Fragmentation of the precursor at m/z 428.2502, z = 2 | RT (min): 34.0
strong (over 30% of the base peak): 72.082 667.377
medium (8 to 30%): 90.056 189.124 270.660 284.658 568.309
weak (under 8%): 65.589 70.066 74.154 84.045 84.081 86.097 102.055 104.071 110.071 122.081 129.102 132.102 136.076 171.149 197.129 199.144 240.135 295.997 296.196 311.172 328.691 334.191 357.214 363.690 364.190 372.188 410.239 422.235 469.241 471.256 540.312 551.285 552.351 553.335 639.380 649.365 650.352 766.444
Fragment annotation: imm P 70.066 | imm V 72.082 | imm E-H2O 84.045 | imm K-NH3 84.081 | y1 90.056 | imm E 102.055 | internal VV-CO 171.149 | y2 189.124 | internal PV 197.129 | internal VV 199.144 | b2-H2O 240.135 | b5(2+) 284.658 | internal PVV 296.196 | internal NPV 311.172 | b6(2+) 334.191 | b3 372.188 | internal NPVV 410.239 | b4 469.241 | a5 540.312 | b5-NH3 551.285 | b5 568.309 | a6 639.380 | b6-H2O 649.365 | b6-NH3 650.352 | b6 667.377 | b7 766.444
Suggested sequence: KENPVVVA
Match confidence: 0.99
Competing matches: none close
Modified residues: none
Molecular formula: C38H66N10O12
Error: -0.4 ppm
Backbone bonds with an ion: 5 of 7
From protein: AN1-type zinc finger protein 5 (ZFAND5, O76080)
Residues: 200-207
Species: Homo sapiens
Order not fixed by the main ion series: K1-N3

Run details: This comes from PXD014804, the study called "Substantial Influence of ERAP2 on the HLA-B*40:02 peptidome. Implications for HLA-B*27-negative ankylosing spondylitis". Derived from Homo sapiens. Conditions of this sample: strain: HMy2.C1R transfected with HLA-B*40:02; material: B lymphoblastoid cells; extract: HLA class I-bound peptides (W6/32 immunoaffinity, acid elution). Enzyme field: none; sample not digested. The spectra come from Q Exactive, and fragmentation was by HCD.